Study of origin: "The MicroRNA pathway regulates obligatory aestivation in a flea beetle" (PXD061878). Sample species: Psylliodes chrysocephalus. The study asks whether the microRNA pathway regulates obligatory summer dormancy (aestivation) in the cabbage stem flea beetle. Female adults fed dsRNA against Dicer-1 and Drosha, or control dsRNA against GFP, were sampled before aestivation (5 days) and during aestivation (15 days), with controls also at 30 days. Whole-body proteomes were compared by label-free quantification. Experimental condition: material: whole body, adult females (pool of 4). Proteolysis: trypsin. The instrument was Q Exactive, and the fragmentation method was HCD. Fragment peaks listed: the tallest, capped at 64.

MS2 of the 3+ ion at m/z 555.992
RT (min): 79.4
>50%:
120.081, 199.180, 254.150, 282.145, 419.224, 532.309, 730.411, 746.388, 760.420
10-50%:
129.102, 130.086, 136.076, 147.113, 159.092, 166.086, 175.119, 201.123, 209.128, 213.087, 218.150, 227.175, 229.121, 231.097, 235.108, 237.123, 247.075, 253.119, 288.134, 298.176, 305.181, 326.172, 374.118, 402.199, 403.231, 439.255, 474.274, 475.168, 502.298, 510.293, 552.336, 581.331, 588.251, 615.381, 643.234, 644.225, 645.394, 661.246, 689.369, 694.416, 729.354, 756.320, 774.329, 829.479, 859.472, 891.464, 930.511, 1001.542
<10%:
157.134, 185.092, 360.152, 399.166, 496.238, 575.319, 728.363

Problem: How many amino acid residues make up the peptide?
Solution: Residue count: 16.

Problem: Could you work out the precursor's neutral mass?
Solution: 1664.954 Da, i.e. (m/z − 1.00728) × 3.

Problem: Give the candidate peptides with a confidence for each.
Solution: ILPDILAAIGNTPMVK
Est. probability: 0.99

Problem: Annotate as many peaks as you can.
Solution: y1-H2O (129.102) | y1-NH3 (130.086) | y1 (147.113) | a2 (199.180) | b2 (227.175) | internal-LPD (326.172) | b4 (439.255) | y4 (474.274) | internal-PDILA (510.293) | b5 (552.336) | y5 (575.319) | internal-PDILAA (581.331) | y6 (689.369) | y7-NH3 (729.354) | y7 (746.388) | y8 (859.472) | y9 (930.511) | y10 (1001.542)

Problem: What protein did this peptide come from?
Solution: cystathionine beta-synthase (PSYICH_LOCUS7836, A0A9P0CUV8), residues 49 to 64.